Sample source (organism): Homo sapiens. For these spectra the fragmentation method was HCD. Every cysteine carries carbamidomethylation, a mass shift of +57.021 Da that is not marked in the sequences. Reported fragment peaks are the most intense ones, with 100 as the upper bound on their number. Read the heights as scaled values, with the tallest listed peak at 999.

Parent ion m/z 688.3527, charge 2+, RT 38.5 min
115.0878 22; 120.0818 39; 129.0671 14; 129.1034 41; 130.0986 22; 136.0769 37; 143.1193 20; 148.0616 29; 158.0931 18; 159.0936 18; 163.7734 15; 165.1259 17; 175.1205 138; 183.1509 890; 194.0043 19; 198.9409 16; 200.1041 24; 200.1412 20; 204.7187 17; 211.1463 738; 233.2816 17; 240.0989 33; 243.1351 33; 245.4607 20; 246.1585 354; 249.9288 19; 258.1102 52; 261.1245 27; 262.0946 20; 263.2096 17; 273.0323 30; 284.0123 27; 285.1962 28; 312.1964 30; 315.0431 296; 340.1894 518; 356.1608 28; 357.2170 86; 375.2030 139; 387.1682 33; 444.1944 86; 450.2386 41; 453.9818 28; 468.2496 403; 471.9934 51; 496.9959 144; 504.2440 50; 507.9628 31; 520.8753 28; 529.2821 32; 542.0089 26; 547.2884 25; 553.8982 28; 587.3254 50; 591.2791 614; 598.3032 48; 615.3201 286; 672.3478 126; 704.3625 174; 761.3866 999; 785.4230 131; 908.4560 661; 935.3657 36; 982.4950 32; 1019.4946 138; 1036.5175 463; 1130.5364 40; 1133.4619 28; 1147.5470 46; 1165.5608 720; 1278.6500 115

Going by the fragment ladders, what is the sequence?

In neutral form, the 2+ precursor at m/z 688.3527 has a mass of 1374.691 Da.

For the y series, read from the C-terminus and start from water plus a proton (19.018):
y1 175.1205: +156.1027 = R
y2 246.1585: +71.0380 = A
y3 375.2030: +129.0445 = E
y4 504.2440: +129.0410 = E
y5 591.2791: +87.0351 = S
y6 704.3625: +113.0834 = L/I
y7 761.3866: +57.0241 = G
y8 908.4560: +147.0694 = F
y9 1036.5175: +128.0615 = Q
y10 1165.5608: +129.0433 = E
y11 1278.6500: +113.0892 = L/I
Spacing between the final y ion and MH+: 97.05 = P

b ions read from the N-terminal end; the starting point is a proton (1.007):
b2 211.1463: +210.1390 = tentatively L/I + P, order unknown
b3 340.1894: +129.0431 = E
b4 468.2496: +128.0602 = Q
b5 615.3201: +147.0705 = F
b6 672.3478: +57.0277 = G
b7 785.4230: +113.0752 = L/I

Assigned peptide PLEQFGISEEAR, theoretical mass 1374.678 Da. The steps do not tell L from I, so the letters chosen there are not shown by the ladders.

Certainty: confident
Fragment annotation: 120.0818 imm F; 158.0931 y1-NH3+; 175.1205 y1+; 183.1509 a2+; 211.1463 b2+; 240.0989 int(EQ-H2O); 243.1351 int(LE); 246.1585 y2+; 258.1102 int(EQ); 312.1964 a3+; 340.1894 b3+; 375.2030 y3+; 450.2386 b4-H2O+; 468.2496 b4+; 504.2440 y4+; 587.3254 a5+; 591.2791 y5+; 615.3201 b5+; 672.3478 b6+; 704.3625 y6+; 761.3866 y7+; 785.4230 b7+; 908.4560 y8+; 1019.4946 y9-NH3+; 1036.5175 y9+; 1147.5470 y10-H2O+; 1165.5608 y10+; 1278.6500 y11+